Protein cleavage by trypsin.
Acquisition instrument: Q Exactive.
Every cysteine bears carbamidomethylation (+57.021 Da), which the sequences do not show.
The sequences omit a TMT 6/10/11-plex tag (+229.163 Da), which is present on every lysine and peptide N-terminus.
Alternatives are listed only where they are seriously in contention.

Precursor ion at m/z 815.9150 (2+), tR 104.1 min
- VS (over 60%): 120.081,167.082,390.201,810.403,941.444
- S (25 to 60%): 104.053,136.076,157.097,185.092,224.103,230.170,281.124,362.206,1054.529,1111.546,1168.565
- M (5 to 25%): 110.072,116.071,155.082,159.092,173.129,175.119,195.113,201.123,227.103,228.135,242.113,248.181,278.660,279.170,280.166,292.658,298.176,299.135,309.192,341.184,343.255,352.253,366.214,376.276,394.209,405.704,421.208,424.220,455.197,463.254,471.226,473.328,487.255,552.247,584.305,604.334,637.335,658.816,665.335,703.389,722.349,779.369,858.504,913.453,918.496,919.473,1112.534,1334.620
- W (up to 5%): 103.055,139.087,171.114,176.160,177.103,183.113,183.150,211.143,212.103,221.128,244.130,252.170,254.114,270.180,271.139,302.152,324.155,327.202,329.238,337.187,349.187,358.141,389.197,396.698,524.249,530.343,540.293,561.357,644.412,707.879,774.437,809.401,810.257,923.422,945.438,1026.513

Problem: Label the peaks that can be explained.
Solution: 104.053 [imm. M] | 120.081 [imm. F] | 212.103 [GGP internal] | 224.103 [GPS-H2O internal] | 228.135 [LGG internal] | 230.170 [intact tag] | 242.113 [GPS internal] | 279.170 [y2] | 280.166 [PSI-H2O internal] | 298.176 [PSI internal] | 299.135 [GGPS internal] | 302.152 [MLG internal] | 324.155 [PPE internal] | 358.141 [PEM internal] | 362.206 [a1] | 390.201 [b1] | 421.208 [PPPE internal] | 455.197 [PPEM internal] | 463.254 [y4] | 471.226 [PEML internal] | 487.255 [b2] | 552.247 [PPPEM internal] | 584.305 [b3] | 665.335 [PPPEML internal] | 810.403 [b5] | 913.453 [a6] | 923.422 [b6-H2O] | 941.444 [b6] | 1054.529 [b7] | 1111.546 [b8] | 1168.565 [b9]

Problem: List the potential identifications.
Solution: CPPPEMLGGPSIF
Match probability: 0.99

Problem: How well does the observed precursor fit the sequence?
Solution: Against the calculated m/z of 815.9122, the error is +3.5 ppm.